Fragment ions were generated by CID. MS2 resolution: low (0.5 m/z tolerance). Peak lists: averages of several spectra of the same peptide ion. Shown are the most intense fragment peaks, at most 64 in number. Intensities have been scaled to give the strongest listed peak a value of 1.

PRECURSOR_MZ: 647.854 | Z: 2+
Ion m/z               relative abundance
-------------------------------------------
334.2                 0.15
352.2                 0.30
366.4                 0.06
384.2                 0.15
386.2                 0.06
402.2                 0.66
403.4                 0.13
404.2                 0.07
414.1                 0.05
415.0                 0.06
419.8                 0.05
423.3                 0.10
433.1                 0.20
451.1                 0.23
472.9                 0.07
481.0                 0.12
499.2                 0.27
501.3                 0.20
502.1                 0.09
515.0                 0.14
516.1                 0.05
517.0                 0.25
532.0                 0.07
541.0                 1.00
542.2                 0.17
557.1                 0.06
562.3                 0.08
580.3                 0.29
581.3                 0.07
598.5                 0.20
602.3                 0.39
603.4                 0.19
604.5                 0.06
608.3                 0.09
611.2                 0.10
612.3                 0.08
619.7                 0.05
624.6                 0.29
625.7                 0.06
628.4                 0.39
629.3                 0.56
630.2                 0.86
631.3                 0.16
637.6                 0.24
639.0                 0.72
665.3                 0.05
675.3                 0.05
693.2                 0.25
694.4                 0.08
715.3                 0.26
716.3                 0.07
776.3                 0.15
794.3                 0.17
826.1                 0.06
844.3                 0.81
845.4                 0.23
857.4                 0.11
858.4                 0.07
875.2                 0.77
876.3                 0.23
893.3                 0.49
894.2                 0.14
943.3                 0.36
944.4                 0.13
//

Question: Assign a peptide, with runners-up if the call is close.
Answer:
1) VDHVEITVPTGK - 0.99

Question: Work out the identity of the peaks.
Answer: 541.0 (y10^2), 844.3 (y8), 639.0 (precursor-H2O^2), 402.2 (y4), 893.3 (b8), 602.3 (y6), 943.3 (y9), 352.2 (b3), 580.3 (b5), 715.3 (y7), 693.2 (b6), 451.1 (b4), 845.4 (y8 M+1), 501.3 (y5), 433.1 (b4-H2O), 598.5 (y11^2), 603.4 (y6 M+1), 794.3 (b7), 384.2 (y4-H2O), 776.3 (b7-H2O), 894.2 (b8 M+1), 944.4 (y9 M+1), 403.4 (y4 M+1), 502.1 (y5 M+1), 581.3 (b5 M+1), 716.3 (y7 M+1), 675.3 (b6-H2O), 665.3 (a6)

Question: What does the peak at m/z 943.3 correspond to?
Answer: You are looking at y9 at m/z 943.3, which corresponds to the last 9 residues (VEITVPTGK), charge 1+.

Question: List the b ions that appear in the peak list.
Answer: b3, b4, b5, b6, b7 and b8.

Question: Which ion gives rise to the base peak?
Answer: The identity of the m/z 541.0 peak is y10^2: the last 10 residues (HVEITVPTGK), charge 2+.

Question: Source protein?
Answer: Putative aldehyde dehydrogenase-like protein C9E9.09c (SPAC9E9.09c, O14293), residues 6 to 17.